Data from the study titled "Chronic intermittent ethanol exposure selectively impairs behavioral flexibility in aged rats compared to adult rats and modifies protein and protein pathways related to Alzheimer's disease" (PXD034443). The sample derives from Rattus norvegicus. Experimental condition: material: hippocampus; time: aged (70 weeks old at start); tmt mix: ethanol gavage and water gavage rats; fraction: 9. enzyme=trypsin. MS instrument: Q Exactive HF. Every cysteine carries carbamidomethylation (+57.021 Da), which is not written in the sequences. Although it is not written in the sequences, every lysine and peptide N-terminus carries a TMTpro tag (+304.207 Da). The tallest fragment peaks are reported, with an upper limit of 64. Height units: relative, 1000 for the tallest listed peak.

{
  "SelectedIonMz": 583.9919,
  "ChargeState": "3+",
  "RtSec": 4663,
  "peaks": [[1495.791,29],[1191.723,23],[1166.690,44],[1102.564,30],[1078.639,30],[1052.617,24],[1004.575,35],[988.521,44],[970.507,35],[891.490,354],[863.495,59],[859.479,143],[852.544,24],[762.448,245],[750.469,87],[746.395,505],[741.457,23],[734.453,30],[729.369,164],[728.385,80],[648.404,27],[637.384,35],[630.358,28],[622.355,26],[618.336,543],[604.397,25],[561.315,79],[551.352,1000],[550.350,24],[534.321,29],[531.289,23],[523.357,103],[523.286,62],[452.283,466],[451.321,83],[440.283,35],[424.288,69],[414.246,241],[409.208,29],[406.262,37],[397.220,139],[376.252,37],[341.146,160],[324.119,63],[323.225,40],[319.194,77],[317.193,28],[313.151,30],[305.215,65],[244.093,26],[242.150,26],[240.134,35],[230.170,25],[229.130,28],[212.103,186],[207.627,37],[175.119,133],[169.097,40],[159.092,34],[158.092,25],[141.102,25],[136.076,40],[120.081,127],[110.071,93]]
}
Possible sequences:
  FVPNELQGFPAAR, probability 99%
Elemental formula: C75[13C]7H125N19[15N]2O21
Calculated monoisotopic mass: 1748.9534 Da
Precursor mass error: +0.2 ppm
Matched intensity: 81%
Backbone bonds with an ion: 11 of 12
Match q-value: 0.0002
Residues whose order the peaks leave open: none
Marked peaks:
- b2+, 551.352
- y6+, 618.336
- y7+, 746.395
- b1+, 452.283
- b5+, 891.490
- b4+, 762.448
- y4+, 414.246
- int. PN, 212.103
- y7-NH3+, 729.369
- int. PNE, 341.146
- y8+, 859.479
- y4-NH3+, 397.220
- y1+, 175.119
- F immonium, 120.081
- a2+, 523.357
- y5+, 561.315
- a1+, 424.288
- tag ion, 305.215
- a5+, 863.495
- y9+, 988.521
- int. PA, 169.097
- y4++, 207.627
- int. PAA, 240.134
- y9-H2O+, 970.507
- b6+, 1004.575
- y10+, 1102.564
- a4+, 734.453
- y3+, 317.193
- y2-NH3+, 229.130
- b3+, 648.404
- int. NE, 244.093
- int. LQ, 242.150
- int. PA-CO, 141.102
- y1-NH3+, 158.092